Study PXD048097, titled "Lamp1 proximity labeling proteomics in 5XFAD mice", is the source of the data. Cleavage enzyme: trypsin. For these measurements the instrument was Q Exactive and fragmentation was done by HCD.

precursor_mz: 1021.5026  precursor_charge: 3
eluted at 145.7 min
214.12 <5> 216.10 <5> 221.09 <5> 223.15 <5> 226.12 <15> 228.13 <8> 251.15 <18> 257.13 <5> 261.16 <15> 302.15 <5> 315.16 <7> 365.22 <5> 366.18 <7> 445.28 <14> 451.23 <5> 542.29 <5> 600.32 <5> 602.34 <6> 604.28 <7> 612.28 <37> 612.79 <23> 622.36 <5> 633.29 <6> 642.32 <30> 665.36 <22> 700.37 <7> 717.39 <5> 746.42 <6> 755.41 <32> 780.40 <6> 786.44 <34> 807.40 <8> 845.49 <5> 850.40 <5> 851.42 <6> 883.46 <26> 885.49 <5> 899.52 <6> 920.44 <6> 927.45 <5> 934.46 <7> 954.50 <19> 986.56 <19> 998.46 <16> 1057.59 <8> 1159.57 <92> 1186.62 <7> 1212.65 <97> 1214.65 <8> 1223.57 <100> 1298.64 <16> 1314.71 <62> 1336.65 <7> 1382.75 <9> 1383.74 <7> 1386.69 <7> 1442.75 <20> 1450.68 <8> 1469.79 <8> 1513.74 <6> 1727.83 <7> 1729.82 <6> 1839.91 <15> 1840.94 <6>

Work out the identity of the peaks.
y3	451.23
y3(2+)	226.12
y5	665.36
y6	780.40
y7	851.42
y8	998.46
y10	1223.57
y10(2+)	612.28
y11	1336.65
y12	1450.68
b2	251.15
b3	366.18
b5	642.32
b6	755.41
b7	883.46
b8	954.50
b11	1298.64
b13	1513.74
b16	1839.91
y8-64	934.46
y10-64	1159.57
y12-64	1386.69
a2	223.15
internal NV	214.12
internal TN	216.10
internal NI	228.13
internal TNV	315.16

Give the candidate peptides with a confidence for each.
1) HLDYLIQATNETNVNIPQM[Oxidation]ADTLFER [99%]

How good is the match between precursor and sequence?
The computed m/z is 1021.5011; the error is therefore +1.5 ppm.

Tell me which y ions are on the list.
y3, y5, y6, y7, y8, y10, y11 and y12.

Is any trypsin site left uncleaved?
Zero.

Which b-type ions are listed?
b2, b3, b5, b6, b7, b8, b11, b13 and b16.